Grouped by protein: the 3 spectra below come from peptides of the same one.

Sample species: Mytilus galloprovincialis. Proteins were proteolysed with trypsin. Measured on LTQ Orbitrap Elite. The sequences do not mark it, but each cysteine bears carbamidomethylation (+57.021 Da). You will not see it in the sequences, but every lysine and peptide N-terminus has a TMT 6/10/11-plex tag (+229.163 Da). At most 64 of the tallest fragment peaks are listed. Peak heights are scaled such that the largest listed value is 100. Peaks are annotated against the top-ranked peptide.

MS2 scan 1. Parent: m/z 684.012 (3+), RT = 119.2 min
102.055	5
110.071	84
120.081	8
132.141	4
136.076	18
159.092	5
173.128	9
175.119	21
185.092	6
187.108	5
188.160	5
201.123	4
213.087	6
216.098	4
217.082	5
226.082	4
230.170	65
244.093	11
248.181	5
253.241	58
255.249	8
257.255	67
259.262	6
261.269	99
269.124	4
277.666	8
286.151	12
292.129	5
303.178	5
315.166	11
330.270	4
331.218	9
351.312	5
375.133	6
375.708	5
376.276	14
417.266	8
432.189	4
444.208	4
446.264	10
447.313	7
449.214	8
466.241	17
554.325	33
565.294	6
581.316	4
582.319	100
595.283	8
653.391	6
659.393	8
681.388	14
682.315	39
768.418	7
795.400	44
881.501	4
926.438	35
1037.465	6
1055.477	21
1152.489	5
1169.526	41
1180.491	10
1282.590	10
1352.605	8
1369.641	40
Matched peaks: 175.12 (y1), 303.18 (y2), 466.24 (y3), 595.28 (y4), 682.32 (y5), 795.40 (y6), 926.44 (y7), 1055.48 (y8), 1169.53 (y9), 1369.64 (y11), 331.22 (b1), 582.32 (b3), 681.39 (b4), 768.42 (b5), 881.50 (b6), 286.15 (y2-NH3), 449.21 (y3-NH3), 1037.47 (y8-H2O), 1152.49 (y9-NH3), 1352.61 (y11-NH3), 565.29 (b3-NH3), 375.71 (b5-H2O^2), 417.27 (a2), 554.33 (a3), 653.39 (a4), 173.13 (internal-SL-CO), 187.11 (internal-VS), 201.12 (internal-SL), 216.10 (internal-NE-CO), 217.08 (internal-SE), 226.08 (internal-NE-H2O), 244.09 (internal-NE), 292.13 (internal-YQ), 315.17 (internal-SLN), 375.13 (internal-NEM), 444.21 (internal-SLNE), 102.06 (immonium E), 110.07 (immonium H), 136.08 (immonium Y), 230.17 (tag ion)
Rank 1: TNHVSLNEMLSEYQR [confident]

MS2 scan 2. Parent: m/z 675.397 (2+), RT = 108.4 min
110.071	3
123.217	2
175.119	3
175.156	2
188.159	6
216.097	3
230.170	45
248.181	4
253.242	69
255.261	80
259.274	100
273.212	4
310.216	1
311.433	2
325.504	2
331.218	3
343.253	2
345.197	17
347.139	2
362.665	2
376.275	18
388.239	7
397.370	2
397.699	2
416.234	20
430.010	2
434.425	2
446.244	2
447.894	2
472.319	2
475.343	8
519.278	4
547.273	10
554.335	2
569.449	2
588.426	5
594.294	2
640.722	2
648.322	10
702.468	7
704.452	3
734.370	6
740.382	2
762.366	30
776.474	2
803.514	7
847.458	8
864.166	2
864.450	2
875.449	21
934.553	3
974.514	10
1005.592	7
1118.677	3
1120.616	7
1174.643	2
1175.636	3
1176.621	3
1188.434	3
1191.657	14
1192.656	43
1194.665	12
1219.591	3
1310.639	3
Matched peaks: 376.28 (y1), 475.34 (y2), 588.43 (y3), 702.47 (y4), 803.51 (y5), 934.55 (y6), 1005.59 (y7), 345.20 (b1), 416.23 (b2), 547.27 (b3), 648.32 (b4), 762.37 (b5), 875.45 (b6), 974.51 (b7), 388.24 (a2), 519.28 (a3), 734.37 (a5), 847.46 (a6), 347.14 (internal-MTN), 230.17 (tag ion)
Rank 1: DAMTNLVK [confident]

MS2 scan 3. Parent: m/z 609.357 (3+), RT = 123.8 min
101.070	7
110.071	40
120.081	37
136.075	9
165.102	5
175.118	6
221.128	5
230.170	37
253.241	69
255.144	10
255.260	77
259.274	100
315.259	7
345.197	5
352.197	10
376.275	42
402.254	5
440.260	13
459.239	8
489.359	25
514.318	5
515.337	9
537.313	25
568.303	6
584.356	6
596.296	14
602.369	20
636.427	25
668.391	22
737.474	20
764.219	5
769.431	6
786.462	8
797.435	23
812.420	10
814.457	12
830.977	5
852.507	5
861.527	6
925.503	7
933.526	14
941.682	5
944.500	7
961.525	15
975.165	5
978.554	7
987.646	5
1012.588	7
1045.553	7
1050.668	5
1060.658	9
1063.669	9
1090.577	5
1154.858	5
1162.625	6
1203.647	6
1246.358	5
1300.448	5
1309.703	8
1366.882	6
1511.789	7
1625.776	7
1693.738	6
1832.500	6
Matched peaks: 376.28 (y1), 489.36 (y2), 636.43 (y3), 737.47 (y4), 814.46 (b5), 961.53 (b6), 1309.70 (y9-H2O), 668.39 (b4-NH3), 797.44 (b5-NH3), 944.50 (b6-NH3), 315.26 (a1), 786.46 (a5), 101.07 (immonium Q), 120.08 (immonium F), 230.17 (tag ion)
Rank 1: IRGEEFQTFIK [confident]

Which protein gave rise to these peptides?
Dynein heavy chain, axonemal (MGAL_10B085544, A0A8B6FT09).